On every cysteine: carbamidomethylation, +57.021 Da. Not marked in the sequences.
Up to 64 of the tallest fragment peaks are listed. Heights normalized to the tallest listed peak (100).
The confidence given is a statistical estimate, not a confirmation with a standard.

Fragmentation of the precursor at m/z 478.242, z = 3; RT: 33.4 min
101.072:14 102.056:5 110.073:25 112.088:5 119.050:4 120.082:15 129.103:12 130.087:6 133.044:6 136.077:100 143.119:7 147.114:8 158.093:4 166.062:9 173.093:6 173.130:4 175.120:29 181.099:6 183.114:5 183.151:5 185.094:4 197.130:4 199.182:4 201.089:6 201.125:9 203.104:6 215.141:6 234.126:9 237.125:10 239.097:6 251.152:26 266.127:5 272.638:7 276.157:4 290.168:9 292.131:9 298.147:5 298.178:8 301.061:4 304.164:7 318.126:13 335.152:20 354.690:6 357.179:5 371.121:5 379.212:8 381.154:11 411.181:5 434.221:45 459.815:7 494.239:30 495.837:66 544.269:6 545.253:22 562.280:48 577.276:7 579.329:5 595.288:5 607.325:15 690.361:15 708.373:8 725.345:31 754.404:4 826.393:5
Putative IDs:
* IHQN[Deamidated]ITYQVCR [95%]
* IHQ[Deamidated]NITYQVCR [5%]
Same sequence; the site is what is uncertain.
Elemental formula: C61H97N19O19S
Explained intensity: 65%
Bond coverage: 9 of 10
Neutral mass: 1431.704 Da
Order taken from the database: I1-H2
Ions assigned, assuming the first:
101.07: immonium Q
110.07: immonium H
112.09: immonium R-NH3
133.04: immonium C(cam)
136.08: immonium Y
158.09: y1-NH3
175.12: y1
197.13: int. IT-H2O
215.14: int. IT
251.15: b2
266.13: int. HQ
292.13: int. YQ
304.16: b5++
318.13: y2-NH3
335.15: y2
354.69: b6++
357.18: int. QN[Deamidated]I
379.21: b3
381.15: int. HQN[Deamidated]
434.22: y3
494.24: b4
544.27: y4-H2O
545.25: y4-NH3
562.28: y4
579.33: a5
607.33: b5
690.36: b6-H2O
708.37: b6
725.35: y5
826.39: y6

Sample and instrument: The sample was prepared from Homo sapiens. The sample: material: cell-derived extracellular matrix. Protease used: trypsin. Peptide fragmentation: HCD.